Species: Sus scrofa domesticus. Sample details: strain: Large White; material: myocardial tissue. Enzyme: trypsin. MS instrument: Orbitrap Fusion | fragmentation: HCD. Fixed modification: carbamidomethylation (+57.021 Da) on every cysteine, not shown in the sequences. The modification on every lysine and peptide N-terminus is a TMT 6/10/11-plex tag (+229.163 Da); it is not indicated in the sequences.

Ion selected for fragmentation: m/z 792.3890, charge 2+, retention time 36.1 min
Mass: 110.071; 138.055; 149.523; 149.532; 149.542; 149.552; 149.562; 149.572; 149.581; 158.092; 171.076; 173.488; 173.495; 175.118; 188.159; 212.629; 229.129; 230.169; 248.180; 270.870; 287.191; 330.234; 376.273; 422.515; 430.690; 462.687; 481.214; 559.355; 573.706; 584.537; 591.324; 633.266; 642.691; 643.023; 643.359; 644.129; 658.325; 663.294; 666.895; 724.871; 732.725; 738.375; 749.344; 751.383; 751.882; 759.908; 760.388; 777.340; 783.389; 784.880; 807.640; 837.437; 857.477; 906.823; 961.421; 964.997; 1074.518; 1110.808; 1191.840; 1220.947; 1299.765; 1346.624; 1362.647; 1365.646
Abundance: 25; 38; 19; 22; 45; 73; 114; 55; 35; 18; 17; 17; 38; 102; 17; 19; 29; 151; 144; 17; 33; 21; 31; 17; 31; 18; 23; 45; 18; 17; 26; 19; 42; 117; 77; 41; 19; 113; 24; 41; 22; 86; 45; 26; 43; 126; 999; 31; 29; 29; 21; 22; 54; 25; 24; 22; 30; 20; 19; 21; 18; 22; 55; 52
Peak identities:
parent-CH4SO++: 760.388
cleaved tag: 230.169
b_4: 663.294
y_1: 175.118
y_8-CH4SO: 857.477
y_5: 559.355
a_5: 749.344
b_1: 287.191
b_5: 777.340
y_2-NH3: 229.129
parent-H2O++: 783.389
b_7-CH4SO: 961.421
y_1-NH3: 158.092
Potential peptides: {"GCTDNM(+15.99)TLTVAR": "90%"}
Modifications: oxidation on M6; Backbone bonds with an ion: 5 of 11; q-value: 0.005; Precursor neutral mass: 1582.763 Da; Order taken from the database: C2-D4, M6-T7, L8-A11